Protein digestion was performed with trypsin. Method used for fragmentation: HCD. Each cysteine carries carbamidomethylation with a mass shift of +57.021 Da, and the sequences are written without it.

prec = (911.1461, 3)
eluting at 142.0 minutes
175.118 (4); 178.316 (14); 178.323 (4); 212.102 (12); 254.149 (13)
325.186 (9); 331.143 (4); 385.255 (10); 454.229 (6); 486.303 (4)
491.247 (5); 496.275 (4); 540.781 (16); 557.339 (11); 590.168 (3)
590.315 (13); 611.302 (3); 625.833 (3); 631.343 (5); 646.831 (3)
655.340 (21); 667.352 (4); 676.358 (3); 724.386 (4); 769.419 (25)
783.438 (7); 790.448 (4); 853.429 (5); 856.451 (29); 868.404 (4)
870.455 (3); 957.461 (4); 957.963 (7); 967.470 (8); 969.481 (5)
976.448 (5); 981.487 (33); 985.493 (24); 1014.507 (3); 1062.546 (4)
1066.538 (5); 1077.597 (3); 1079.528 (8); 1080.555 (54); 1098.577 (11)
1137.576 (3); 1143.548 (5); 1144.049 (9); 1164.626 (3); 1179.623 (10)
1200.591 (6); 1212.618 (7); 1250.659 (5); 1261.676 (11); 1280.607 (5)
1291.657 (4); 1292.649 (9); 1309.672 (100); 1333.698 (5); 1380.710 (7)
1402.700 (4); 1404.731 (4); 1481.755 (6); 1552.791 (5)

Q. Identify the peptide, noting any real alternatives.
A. LPLGDLDEQVVATAPNLESPDATPLR
Confidence: 98%

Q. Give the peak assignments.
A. y1 (175.12), internal PN (212.10), internal PNL (325.19), y3 (385.26), internal PNLE (454.23), y4 (486.30), b5 (496.28), y10-18(2+) (540.78), y5 (557.34), internal PLGDLD (611.30), y12-17(2+) (646.83), y12(2+) (655.34), b7 (724.39), y7 (769.42), b8 (853.43), y8 (856.45), b9 (981.49), y9 (985.49), b10-18 (1062.55), b10 (1080.56), y10 (1098.58), b11 (1179.62), y11 (1212.62), b12 (1250.66), y12-18 (1291.66), y12-17 (1292.65), y12 (1309.67), b13-18 (1333.70), y13 (1380.71), b14-18 (1404.73), y14 (1481.76), y15 (1552.79)
Apparently also in the isolation window: APSVFPLAPCCGDTPSSTVTLGCLVK, 3+, precursor 912.12. Ions: b8 (783.44), y7 (790.45), y10 (1077.60), y11 (1164.63), y12 (1261.68)